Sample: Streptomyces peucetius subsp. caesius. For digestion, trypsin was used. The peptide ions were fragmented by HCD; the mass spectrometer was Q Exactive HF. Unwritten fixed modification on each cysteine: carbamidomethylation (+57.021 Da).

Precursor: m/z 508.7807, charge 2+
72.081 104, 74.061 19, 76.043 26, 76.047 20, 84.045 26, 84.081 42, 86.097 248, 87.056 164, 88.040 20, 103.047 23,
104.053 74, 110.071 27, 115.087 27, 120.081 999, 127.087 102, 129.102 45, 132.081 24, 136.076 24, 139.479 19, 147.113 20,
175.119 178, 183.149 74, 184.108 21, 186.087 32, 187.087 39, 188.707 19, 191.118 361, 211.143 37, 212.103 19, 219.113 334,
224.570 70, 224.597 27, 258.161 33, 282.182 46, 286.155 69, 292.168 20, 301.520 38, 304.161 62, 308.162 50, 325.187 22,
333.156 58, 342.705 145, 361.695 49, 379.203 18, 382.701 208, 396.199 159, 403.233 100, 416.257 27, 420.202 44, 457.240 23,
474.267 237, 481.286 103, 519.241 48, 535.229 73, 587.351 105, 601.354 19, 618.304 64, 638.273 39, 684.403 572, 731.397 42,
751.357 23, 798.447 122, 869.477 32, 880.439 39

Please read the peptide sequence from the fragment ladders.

Converting the precursor at m/z 508.7807 (2+) to neutral mass gives 1015.547 Da.

The y series goes from the C-terminus, and its starting value is water plus a proton (19.018):
y1 175.119: +156.101 = R
y2 304.161: +129.042 = E
y3 403.233: +99.072 = V
y4 474.267: +71.034 = A
y5 587.351: +113.084 = L/I
y6 684.403: +97.052 = P
y7 798.447: +114.044 = N
y8 869.477: +71.030 = A
Beyond the last y ion, up to the whole peptide (MH+): 147.08 = F

The b ions, taken from the N-terminus, build up from a proton (1.007):
b2 219.113: +218.106 = a gap that fits A + F (order open)
b3 333.156: +114.043 = N

matched_peptide = FANPLAVER; calculated_mass = 1015.545 Da. Note that the steps do not separate L from I.

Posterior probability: 99%
Peaks accounted for:
120.081: immonium F
684.403: y6
191.118: a2
219.113: b2
86.097: immonium L/I
474.267: y4
175.119: y1
87.056: immonium N
342.705: y6++
798.447: y7
587.351: y5
72.081: immonium V
403.233: y3
183.149: int(PL-CO)
286.155: y2-H2O
304.161: y2
333.156: b3
282.182: int(PLA)
211.143: int(PL)
869.477: y8
186.087: int(AN)
84.045: immonium E-H2O
457.240: y4-NH3
325.187: int(NPL)
184.108: int(NP-CO)
212.103: int(NP)